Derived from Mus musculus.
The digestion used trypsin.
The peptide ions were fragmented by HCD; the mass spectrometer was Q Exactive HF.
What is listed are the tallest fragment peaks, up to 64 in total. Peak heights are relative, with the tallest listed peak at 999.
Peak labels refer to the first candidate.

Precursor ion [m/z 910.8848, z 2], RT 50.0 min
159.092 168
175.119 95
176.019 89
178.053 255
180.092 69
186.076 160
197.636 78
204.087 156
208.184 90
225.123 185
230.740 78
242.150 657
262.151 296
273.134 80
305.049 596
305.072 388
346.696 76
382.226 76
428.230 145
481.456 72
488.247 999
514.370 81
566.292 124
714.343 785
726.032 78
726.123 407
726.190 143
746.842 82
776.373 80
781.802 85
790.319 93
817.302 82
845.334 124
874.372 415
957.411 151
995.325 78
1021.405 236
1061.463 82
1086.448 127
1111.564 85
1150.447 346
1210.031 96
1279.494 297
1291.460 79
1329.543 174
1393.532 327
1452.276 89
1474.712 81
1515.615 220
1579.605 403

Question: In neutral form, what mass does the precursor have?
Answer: 1819.755 Da, from (m/z − 1.00728) × 2.

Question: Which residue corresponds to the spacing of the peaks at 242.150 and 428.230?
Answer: Peak-to-peak difference 186.080; matches tryptophan (W), residue mass 186.079.

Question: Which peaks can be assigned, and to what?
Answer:
175.119 y1 +R
262.151 y2 +S
488.247 y4 +PE
714.343 y6 +PE
874.372 y7 +C[Carbamidomethyl]
1021.405 y8 +M[Oxidation]
1150.447 y9 +E
1279.494 y10 +E
1393.532 y11 +N
1579.605 y12 +W
242.150 b2 +IQ
428.230 b3 +W
957.411 y8-CH4SO
1086.448 y9-CH4SO
1329.543 y11-CH4SO
1515.615 y12-CH4SO
781.802 y12-NH3++
845.334 y13-H2O++
225.123 b2-NH3
159.092 immonium W

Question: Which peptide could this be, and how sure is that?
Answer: IQWNEEM[Oxidation]C[Carbamidomethyl]PEPESR
Posterior probability: 0.99

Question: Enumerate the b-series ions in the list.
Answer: b2 and b3.

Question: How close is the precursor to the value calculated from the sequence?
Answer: Against the calculated m/z of 910.8825, the error is +2.5 ppm.

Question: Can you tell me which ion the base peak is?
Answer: The peak at m/z 488.247 comes from y4, that is, the last 4 residues (PESR), charge 1+.

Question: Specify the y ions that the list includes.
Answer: y1, y2, y4, y6, y7, y8, y9, y10, y11 and y12.